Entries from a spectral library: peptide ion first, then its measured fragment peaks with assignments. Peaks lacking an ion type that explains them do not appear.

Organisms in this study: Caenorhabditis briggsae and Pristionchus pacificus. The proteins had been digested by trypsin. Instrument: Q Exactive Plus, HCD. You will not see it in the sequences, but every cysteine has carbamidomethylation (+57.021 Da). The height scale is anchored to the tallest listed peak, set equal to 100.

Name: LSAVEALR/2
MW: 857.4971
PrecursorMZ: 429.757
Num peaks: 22
72.082 4 imm. V
86.097 100 imm. L/I
131.082 2 int SA-CO
143.118 6 int AV-CO
159.076 2 int SA
171.113 3 int AV
173.129 25 a2+
175.119 6 y1+
183.113 11 b2-H2O+
201.124 23 b2+
254.150 14 b3-H2O+
272.160 5 b3+
288.202 2 y2+
294.180 2 y5++
329.695 1 y6++
359.240 7 y3+
488.284 23 y4+
587.352 16 y5+
640.384 1 y6-H2O+
658.388 37 y6+
727.409 2 y7-H2O+
745.420 32 y7+
Assignment confidence: 99%

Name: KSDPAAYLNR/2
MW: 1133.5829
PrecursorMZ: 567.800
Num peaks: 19
84.081 84 imm. K-NH3
86.097 41 imm. L/I
88.040 7 imm. D
101.108 13 a1+
136.076 6 imm. Y
175.119 21 y1+
199.108 7 b2-NH3+
216.135 9 b2+
313.152 7 b3-H2O+
314.136 8 b3-NH3+
331.161 63 b3+
402.724 10 y7++
414.716 6 b8-H2O++
423.719 19 b8++
559.285 22 precursor-NH3++
707.386 7 y6+
804.438 100 y7+
919.461 22 y8+
1006.495 38 y9+
Assignment confidence: 99%

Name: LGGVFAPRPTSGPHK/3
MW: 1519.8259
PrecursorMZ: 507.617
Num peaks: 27
110.072 3 imm. H
120.081 9 imm. F
129.102 15 y1-H2O+
130.087 4 y1-NH3+
143.118 8 a2+
147.113 5 y1+
171.113 18 b2+
191.119 4 y3++
214.119 3 int GGV
219.114 3 int FA
228.134 18 b3+
299.208 18 a4+
327.203 4 b4+
375.203 2 int GVFA
488.772 12 y9++
515.781 2 y10-NH3++
524.289 15 y10++
525.282 4 y5+
588.818 6 y11-H2O++
597.823 72 y11++
647.354 4 y12++
666.867 3 y13-H2O++
675.868 39 y13++
695.376 11 y14-H2O++
704.378 100 y14++
723.385 2 y7+
976.530 4 y9+
Assignment confidence: 99%

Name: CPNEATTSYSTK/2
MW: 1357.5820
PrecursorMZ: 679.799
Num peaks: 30
129.102 42 y1-H2O+
130.086 6 y1-NH3+
133.043 20 a1+
136.076 12 imm. Y
147.113 17 y1+
212.104 5 int PN
216.098 6 int NE-CO
230.096 13 a2+
244.093 14 int NE
248.161 19 y2+
258.091 22 b2+
335.192 21 y3+
341.146 6 int PNE
355.107 12 b3-NH3+
372.133 16 b3+
484.152 12 b4-NH3+
498.255 11 y4+
501.177 17 b4+
542.254 5 y10-H2O++
572.209 9 b5+
585.288 13 y5+
591.267 6 y11-NH3++
599.785 39 y11++
670.793 69 precursor-H2O++
671.288 100 precursor-NH3++
686.337 20 y6+
787.385 44 y7+
858.422 46 y8+
987.461 26 y9+
1101.505 29 y10+
Assignment confidence: 99%

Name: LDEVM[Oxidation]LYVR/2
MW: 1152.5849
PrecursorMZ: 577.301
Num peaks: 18
84.045 10 imm. E-H2O
86.097 100 imm. L/I
102.056 10 imm. E
136.076 20 imm. Y
175.119 25 y1+
201.123 33 a2+
229.118 34 b2+
274.186 8 y2+
358.158 15 b3+
437.248 9 y3+
457.229 5 b4+
550.337 9 y4+
633.372 11 y5-CH4SO+
680.352 4 y5-NH3+
697.371 17 y5+
796.437 10 y6+
925.476 12 y7+
1040.504 12 y8+
Assignment confidence: 99%

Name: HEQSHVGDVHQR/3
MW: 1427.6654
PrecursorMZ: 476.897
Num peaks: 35
110.072 100 imm. H
175.119 15 y1+
220.623 8 y3++
239.115 6 a2+
249.098 5 b2-H2O+
267.109 19 b2+
270.157 12 y4++
301.128 8 b5-H2O++
303.178 14 y2+
310.133 92 b5++
327.666 5 y5++
356.180 13 y6++
359.667 23 b6++
388.180 7 b7++
405.717 21 y7++
440.238 21 y3+
445.692 27 b8++
464.189 8 b4-H2O+
470.891 13 precursor-H2O+++
471.227 14 precursor-H2O+++ isotope
474.244 11 y8++
482.200 15 b4+
517.761 4 y9++
539.305 24 y4+
572.783 12 y10-H2O++
573.275 8 y10-NH3++
581.790 9 y10++
601.249 9 b5-H2O+
619.257 26 b5+
637.307 16 y5-NH3+
646.309 20 y11++
654.331 11 y5+
694.329 4 y6-NH3+
711.353 100 y6+
810.422 25 y7+
Assignment confidence: 99%